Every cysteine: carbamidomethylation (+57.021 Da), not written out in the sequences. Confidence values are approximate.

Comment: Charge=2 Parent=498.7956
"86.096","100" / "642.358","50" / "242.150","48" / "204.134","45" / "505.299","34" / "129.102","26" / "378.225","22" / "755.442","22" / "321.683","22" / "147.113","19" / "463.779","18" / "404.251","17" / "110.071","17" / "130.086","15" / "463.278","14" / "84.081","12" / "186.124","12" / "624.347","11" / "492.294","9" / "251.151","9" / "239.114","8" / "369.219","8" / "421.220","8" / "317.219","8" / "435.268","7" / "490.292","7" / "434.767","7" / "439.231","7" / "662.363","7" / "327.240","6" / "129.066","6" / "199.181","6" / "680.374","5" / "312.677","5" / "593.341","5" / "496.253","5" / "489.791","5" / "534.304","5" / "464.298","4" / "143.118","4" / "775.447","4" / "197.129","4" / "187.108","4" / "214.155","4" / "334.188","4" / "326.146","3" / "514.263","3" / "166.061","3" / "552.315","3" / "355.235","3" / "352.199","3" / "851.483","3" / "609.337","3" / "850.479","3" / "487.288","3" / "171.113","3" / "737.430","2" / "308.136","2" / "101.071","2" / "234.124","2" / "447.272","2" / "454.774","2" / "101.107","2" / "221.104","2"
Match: AGIIHTSIGK
ID confidence: secure, 99%
Error: +0.3 ppm
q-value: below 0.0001
Protein: Large ribosomal subunit protein uL1 (rplA, A0A0H5B650)
Location: 168-177
Organism: Prevotella intermedia
Neutral mass: 995.577 Da
Residues the ladder does not order: none
Labelled peaks:
| m/z | ion |
|---|---|
| 86.096 | immonium L/I |
| 642.358 | y6 |
| 242.150 | b3 |
| 204.134 | y2 |
| 505.299 | y5 |
| 129.102 | y1-H2O |
| 378.225 | y7++ |
| 755.442 | y7 |
| 321.683 | y6++ |
| 147.113 | y1 |
| 404.251 | y4 |
| 110.071 | immonium H |
| 130.086 | y1-NH3 |
| 463.278 | y9++ |
| 84.081 | immonium K-NH3 |
| 186.124 | y2-H2O |
| 624.347 | y6-H2O |
| 492.294 | b5 |
| 251.151 | int IH |
| 239.114 | int HT |
| 369.219 | y7-H2O++ |
| 317.219 | y3 |
| 435.268 | y8++ isotope |
| 434.767 | y8++ |
| 439.231 | int IHTS |
| 662.363 | b7-H2O |
| 327.240 | a4 |
| 129.066 | b2 |
| 680.374 | b7 |
| 312.677 | y6-H2O++ |
| 593.341 | b6 |
| 489.791 | p-H2O++ |
| 464.298 | a5 |
| 143.118 | int GI-CO |
| 775.447 | b8-H2O |
| 187.108 | y2-NH3 |
| 214.155 | a3 |
| 334.188 | int IHT-H2O |
| 326.146 | int HTS |
| 355.235 | b4 |
| 352.199 | int IHT |
| 851.483 | b9 isotope |
| 850.479 | b9 |
| 487.288 | y5-H2O |
| 171.113 | int GI |
| 737.430 | y7-H2O |
| 308.136 | int HTS-H2O |
| 101.071 | a2 |
| 101.107 | immonium K |
| 221.104 | int HT-H2O |

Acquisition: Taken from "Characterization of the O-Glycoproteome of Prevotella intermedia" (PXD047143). Organism of origin: Prevotella intermedia ATCC 25611 = DSM 20706. Experimental condition: strain: ATCC 25611. Proteins were digested with trypsin. The experiment used Orbitrap Fusion Lumos as its mass spectrometer.